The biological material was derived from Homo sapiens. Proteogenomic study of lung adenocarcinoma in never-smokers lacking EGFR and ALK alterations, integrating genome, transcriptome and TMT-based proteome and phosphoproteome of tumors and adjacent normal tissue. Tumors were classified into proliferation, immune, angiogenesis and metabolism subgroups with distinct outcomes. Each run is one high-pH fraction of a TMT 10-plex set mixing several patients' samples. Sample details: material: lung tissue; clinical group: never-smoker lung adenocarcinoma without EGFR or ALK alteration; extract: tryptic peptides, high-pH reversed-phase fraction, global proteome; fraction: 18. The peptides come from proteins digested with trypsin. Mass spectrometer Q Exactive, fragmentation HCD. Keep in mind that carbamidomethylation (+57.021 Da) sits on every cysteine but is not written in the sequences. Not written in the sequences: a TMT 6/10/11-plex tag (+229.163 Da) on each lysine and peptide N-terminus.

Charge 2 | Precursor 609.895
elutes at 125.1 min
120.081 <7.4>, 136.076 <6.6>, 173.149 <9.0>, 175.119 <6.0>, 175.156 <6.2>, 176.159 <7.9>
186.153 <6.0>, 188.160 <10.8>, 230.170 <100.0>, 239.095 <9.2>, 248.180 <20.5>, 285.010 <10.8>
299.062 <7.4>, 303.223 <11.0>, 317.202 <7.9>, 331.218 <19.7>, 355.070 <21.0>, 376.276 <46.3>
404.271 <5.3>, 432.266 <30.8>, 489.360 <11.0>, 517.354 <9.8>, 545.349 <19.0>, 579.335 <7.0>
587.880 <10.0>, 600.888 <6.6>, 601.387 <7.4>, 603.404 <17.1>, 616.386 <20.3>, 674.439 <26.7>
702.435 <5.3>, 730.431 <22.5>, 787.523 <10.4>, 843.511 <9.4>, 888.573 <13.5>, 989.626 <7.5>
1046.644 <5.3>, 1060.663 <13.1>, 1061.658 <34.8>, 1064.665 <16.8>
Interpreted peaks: 230.170 [intact tag], 303.223 [a(1)+], 331.218 [b(1)+], 376.276 [y(1)+], 404.271 [a(2)+], 432.266 [b(2)+], 489.360 [y(2)+], 517.354 [a(3)+], 545.349 [b(3)+], 600.888 [precursor-H2O++], 601.387 [precursor-NH3++], 603.404 [y(3)+], 616.386 [b(4)+], 674.439 [y(4)+], 702.435 [a(5)+], 730.431 [b(5)+], 787.523 [y(5)+], 843.511 [b(6)+], 888.573 [y(6)+]
Sequences that fit: {"TTIANLK": 0.99}
Elemental formula: C49[13C]8H101N11[15N]2O15
Monoisotopic mass: 1217.7749 Da
Bond coverage: 6 of 6
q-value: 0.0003
From protein: Mechanosensitive cation channel TMEM63B (TMEM63B, Q5T3F8)
Residues the ladder does not order: none